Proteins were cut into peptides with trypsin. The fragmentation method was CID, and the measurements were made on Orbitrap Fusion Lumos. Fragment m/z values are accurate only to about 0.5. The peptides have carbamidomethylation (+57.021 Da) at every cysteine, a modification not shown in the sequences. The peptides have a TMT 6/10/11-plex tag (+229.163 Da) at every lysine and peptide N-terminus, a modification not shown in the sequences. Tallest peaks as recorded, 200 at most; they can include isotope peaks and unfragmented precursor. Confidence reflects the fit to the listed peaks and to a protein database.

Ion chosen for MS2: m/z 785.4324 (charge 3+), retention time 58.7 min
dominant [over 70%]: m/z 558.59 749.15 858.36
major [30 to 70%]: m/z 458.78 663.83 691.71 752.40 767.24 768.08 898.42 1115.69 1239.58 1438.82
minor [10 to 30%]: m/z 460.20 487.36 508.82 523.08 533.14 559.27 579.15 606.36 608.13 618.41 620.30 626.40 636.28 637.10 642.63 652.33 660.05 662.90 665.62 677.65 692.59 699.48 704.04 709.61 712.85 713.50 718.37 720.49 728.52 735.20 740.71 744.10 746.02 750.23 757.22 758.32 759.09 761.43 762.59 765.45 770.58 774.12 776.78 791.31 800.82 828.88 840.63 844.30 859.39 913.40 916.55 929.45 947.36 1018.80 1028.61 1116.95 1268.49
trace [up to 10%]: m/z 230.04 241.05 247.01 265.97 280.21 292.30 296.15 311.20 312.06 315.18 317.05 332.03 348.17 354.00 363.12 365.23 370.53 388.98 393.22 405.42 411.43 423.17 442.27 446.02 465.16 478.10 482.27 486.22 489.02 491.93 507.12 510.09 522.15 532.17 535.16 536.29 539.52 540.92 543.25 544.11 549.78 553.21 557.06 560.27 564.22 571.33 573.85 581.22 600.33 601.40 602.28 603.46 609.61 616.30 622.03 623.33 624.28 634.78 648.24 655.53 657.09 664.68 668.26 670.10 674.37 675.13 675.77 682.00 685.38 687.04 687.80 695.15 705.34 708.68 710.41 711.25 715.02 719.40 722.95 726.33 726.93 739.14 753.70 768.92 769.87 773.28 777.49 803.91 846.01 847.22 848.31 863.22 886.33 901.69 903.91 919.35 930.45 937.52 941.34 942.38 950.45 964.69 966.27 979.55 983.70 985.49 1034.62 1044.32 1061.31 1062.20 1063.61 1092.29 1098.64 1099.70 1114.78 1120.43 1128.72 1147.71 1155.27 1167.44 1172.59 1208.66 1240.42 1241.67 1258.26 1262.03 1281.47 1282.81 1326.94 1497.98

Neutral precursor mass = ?
First m/z − 1.00728, then × 3: 2353.275 Da.

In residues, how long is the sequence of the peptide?
21 residues long.

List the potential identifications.
IKTDGAAPNVAPSDVGGGGGR - almost certain

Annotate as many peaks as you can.
y(6)+ at 460.20, y(7)+ at 559.27, y(8)+ at 674.37, y(9)+ at 761.43, y(10)+ at 858.36, y(11)+ at 929.45, y(12)+ at 1028.61, y(14)+ at 1239.58, y(14)++ at 620.30, y(16)++ at 691.71, y(17)+ at 1438.82, b(4)+ at 916.55, b(4)++ at 458.78, b(5)++ at 487.36, b(6)++ at 523.08, b(7)+ at 1115.69, b(7)++ at 558.59, b(9)++ at 663.83, b(10)++ at 713.50, b(11)++ at 749.15, b(14)++ at 898.42, b(7)-NH3+ at 1098.64, y(7)+ 13C at 560.27, y(10)+ 13C at 859.39, y(11)+ 13C at 930.45, b(7)-NH3+ 13C at 1099.70, y(14)+ 13C at 1240.42

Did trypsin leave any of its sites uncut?
1; cleavage was missed after K2.

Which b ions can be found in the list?
b4, b5, b6, b7, b9, b10, b11 and b14.